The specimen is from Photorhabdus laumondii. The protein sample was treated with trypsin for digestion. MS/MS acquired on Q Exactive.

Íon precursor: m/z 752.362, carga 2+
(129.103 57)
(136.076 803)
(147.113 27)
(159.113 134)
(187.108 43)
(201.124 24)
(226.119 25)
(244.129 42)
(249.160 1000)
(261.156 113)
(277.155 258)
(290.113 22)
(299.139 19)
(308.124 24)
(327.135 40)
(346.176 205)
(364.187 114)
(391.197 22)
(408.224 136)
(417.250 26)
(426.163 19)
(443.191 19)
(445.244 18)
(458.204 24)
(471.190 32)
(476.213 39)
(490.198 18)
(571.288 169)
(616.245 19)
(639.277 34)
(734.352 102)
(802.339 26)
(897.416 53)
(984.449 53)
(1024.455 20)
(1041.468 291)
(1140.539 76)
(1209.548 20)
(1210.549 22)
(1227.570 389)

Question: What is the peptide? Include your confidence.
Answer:
1) YISVGSYYYFNK (secure, 99%)

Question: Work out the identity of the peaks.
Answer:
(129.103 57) y1-H2O
(136.076 803) imm(Y)
(147.113 27) y1
(159.113 134) int. SV-CO
(187.108 43) int. SV
(201.124 24) int. IS
(226.119 25) n/a
(244.129 42) y2-NH3
(249.160 1000) a2
(261.156 113) y2
(277.155 258) b2
(290.113 22) int. GSY-H2O
(299.139 19) int. YY-CO
(308.124 24) int. GSY
(327.135 40) int. YY
(346.176 205) b3-H2O
(364.187 114) b3
(391.197 22) y3-NH3
(408.224 136) y3
(417.250 26) n/a
(426.163 19) n/a
(443.191 19) n/a
(445.244 18) b4-H2O
(458.204 24) n/a
(471.190 32) int. GSYY
(476.213 39) n/a
(490.198 18) int. YYY
(571.288 169) y4
(616.245 19) n/a
(639.277 34) n/a
(734.352 102) y5
(802.339 26) n/a
(897.416 53) y6
(984.449 53) y7
(1024.455 20) n/a
(1041.468 291) y8
(1140.539 76) y9
(1209.548 20) y10-H2O
(1210.549 22) y10-NH3
(1227.570 389) y10